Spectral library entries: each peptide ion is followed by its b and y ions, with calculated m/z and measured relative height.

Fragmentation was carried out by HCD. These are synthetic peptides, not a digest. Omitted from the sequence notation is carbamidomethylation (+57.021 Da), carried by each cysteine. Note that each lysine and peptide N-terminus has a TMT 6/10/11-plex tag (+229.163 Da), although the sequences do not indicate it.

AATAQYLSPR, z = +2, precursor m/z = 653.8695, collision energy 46
m/z 175.119 (I=30) "y1",
m/z 272.172 (I=35) "y2",
m/z 301.207 (I=42) "b1",
m/z 318.179 (I=1) "y5²⁺",
m/z 359.204 (I=13) "y3",
m/z 372.244 (I=33) "b2",
m/z 472.288 (I=10) "y4",
m/z 473.292 (I=51) "b3",
m/z 544.329 (I=61) "b4",
m/z 635.351 (I=7) "y5",
m/z 672.388 (I=100) "b5",
m/z 763.410 (I=5) "y6",
m/z 834.447 (I=8) "y7",
m/z 835.451 (I=24) "b6",
m/z 935.495 (I=5) "y8",
m/z 948.535 (I=3) "b7",
m/z 1006.532 (I=7) "y9"

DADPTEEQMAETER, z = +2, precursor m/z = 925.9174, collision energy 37
m/z 175.119 (I=19) "y1",
m/z 304.162 (I=3) "y2",
m/z 345.197 (I=24) "b1",
m/z 405.209 (I=11) "y3",
m/z 416.234 (I=11) "b2",
m/z 531.261 (I=100) "b3",
m/z 534.252 (I=2) "y4",
m/z 605.289 (I=5) "y5",
m/z 628.314 (I=1) "b4",
m/z 729.362 (I=5) "b5",
m/z 736.329 (I=4) "y6",
m/z 858.404 (I=10) "b6",
m/z 864.388 (I=9) "y7",
m/z 987.447 (I=8) "b7",
m/z 993.431 (I=9) "y8",
m/z 1115.505 (I=8) "b8",
m/z 1122.473 (I=3) "y9",
m/z 1223.521 (I=3) "y10",
m/z 1246.546 (I=4) "b9",
m/z 1317.583 (I=2) "b10",
m/z 1320.574 (I=74) "y11",
m/z 1435.601 (I=3) "y12",
m/z 1446.626 (I=2) "b11",
m/z 1506.638 (I=7) "y13",
m/z 1676.716 (I=2) "b13"

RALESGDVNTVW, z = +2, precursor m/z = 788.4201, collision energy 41
m/z 205.097 (I=7) "y1",
m/z 304.166 (I=2) "y2",
m/z 386.271 (I=3) "b1",
m/z 422.248 (I=2) "b6²⁺",
m/z 457.308 (I=1) "b2",
m/z 479.761 (I=100) "b7²⁺",
m/z 529.296 (I=10) "b8²⁺",
m/z 570.393 (I=1) "b3",
m/z 586.317 (I=28) "b9²⁺",
m/z 636.841 (I=2) "b10²⁺",
m/z 699.435 (I=4) "b4",
m/z 843.489 (I=2) "b6",
m/z 958.516 (I=37) "b7",
m/z 1057.584 (I=4) "b8",
m/z 1171.627 (I=6) "b9"

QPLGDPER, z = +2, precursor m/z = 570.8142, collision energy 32
m/z 175.119 (I=16) "y1",
m/z 358.229 (I=30) "b1",
m/z 401.214 (I=100) "y3",
m/z 568.366 (I=3) "b3",
m/z 625.387 (I=1) "b4",
m/z 740.414 (I=80) "b5",
m/z 783.400 (I=17) "y7",
m/z 966.509 (I=4) "b7"